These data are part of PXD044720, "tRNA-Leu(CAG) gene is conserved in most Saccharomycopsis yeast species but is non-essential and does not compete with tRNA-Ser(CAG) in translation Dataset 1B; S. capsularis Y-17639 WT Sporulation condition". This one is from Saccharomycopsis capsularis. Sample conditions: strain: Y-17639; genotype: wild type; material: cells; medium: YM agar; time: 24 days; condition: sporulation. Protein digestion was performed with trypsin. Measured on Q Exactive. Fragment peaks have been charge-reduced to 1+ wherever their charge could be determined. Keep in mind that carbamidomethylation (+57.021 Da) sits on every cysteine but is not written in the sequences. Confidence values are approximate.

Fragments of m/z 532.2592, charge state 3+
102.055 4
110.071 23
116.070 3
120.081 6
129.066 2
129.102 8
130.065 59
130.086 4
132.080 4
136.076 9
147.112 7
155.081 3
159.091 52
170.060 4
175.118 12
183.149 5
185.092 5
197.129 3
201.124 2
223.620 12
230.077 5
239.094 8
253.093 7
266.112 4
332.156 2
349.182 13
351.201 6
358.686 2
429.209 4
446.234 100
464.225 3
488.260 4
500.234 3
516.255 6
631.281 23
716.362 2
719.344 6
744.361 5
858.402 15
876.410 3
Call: EGPIHDINWSPSSR, 0.90
Calculated monoisotopic mass: 1593.7536 Da | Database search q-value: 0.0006 | Observed mass: 1593.756 Da
Assignments: y4 at 446.234, imm. W at 159.091, imm. H at 110.071, b6-H2O at 631.281, b8-H2O at 858.402, y3 at 349.182, y1 at 175.118, y4²⁺ at 223.620, HD internal at 253.093, y6 at 719.344, b5-H2O at 516.255, SP internal at 185.092, b7-H2O at 744.361, y4-NH3 at 429.209, b3-H2O at 266.112, a1 at 102.055, b8 at 876.410, GP internal at 155.081, y3-NH3 at 332.156